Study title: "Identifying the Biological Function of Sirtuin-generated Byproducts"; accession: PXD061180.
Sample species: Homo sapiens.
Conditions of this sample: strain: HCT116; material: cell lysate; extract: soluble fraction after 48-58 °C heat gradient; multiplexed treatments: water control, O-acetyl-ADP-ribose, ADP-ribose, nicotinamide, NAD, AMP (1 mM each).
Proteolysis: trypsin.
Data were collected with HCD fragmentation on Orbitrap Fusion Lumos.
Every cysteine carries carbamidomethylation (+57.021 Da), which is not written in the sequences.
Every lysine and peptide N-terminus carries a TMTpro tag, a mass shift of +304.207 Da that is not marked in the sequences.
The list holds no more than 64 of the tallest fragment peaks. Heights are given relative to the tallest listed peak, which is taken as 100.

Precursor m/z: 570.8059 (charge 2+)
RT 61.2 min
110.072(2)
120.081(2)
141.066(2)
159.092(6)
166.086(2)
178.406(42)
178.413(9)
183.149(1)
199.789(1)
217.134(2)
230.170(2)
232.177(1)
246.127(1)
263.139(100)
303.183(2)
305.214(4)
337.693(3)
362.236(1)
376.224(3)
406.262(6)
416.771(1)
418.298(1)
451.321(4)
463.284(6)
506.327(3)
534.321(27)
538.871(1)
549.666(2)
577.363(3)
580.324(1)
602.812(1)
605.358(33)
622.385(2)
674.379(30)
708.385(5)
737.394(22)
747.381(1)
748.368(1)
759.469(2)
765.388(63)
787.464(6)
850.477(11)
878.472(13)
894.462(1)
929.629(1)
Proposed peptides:
#1 TGAACLPF | 99%
PTMs: only the fixed ones | Cleavages seen: 7 of 7 | Protein: G-rich sequence factor 1 (GRSF1, Q12849) | Protein positions: 25-32 | Species: Homo sapiens | Neutral mass: 1139.597 Da
Assigned peaks: 120.081 imm(F), 166.086 y1, 263.139 y2, 305.214 cleaved tag, 376.224 y3, 406.262 b1, 463.284 b2, 506.327 a3, 534.321 b3, 577.363 a4, 605.358 b4, 737.394 a5, 747.381 b5-H2O, 765.388 b5, 850.477 a6, 878.472 b6